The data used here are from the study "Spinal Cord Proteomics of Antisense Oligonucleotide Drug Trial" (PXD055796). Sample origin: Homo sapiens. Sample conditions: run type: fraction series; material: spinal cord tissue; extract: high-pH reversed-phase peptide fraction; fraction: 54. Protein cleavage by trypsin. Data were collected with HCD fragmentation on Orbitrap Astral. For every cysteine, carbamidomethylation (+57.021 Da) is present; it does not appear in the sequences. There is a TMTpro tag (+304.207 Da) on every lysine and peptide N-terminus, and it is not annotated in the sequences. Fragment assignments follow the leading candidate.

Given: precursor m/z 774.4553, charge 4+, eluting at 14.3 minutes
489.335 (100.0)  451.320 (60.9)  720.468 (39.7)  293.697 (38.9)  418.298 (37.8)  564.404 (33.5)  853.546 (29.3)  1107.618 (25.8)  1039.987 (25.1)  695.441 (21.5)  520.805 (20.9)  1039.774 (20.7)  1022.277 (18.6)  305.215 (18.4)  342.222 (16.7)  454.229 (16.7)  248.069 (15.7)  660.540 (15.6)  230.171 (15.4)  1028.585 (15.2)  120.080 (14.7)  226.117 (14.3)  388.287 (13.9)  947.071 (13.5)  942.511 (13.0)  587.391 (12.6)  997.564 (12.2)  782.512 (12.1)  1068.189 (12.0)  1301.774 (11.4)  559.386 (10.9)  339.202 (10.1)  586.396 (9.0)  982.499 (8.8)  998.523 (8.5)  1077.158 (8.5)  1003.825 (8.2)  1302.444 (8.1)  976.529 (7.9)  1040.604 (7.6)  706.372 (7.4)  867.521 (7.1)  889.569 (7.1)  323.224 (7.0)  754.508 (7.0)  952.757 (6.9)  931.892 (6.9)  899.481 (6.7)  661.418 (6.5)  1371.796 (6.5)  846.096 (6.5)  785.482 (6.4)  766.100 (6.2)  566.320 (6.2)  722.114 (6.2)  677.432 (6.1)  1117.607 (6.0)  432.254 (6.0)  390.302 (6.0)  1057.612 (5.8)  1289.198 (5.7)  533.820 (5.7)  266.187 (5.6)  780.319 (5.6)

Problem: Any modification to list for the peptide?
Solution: The answer is no.

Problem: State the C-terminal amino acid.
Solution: K, that is, lysine.

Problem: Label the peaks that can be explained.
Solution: {"120.08": "imm. F", "226.12": "PQ internal", "248.07": "SC internal", "305.22": "tag ion", "339.20": "PQL internal", "390.30": "a1", "418.30": "b1", "451.32": "y1", "454.23": "PQLD internal", "489.34": "b2", "564.40": "y2", "586.40": "b3", "677.43": "y3-H2O", "695.44": "y3", "720.47": "b9++", "782.51": "b5", "853.55": "b6", "889.57": "b12++", "942.51": "y5", "947.07": "b13++", "1077.16": "b15++"}

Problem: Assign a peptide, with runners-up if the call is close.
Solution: LAPPVAPGKPQLDLFSCMLK - confident

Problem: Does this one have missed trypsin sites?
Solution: Count: 0.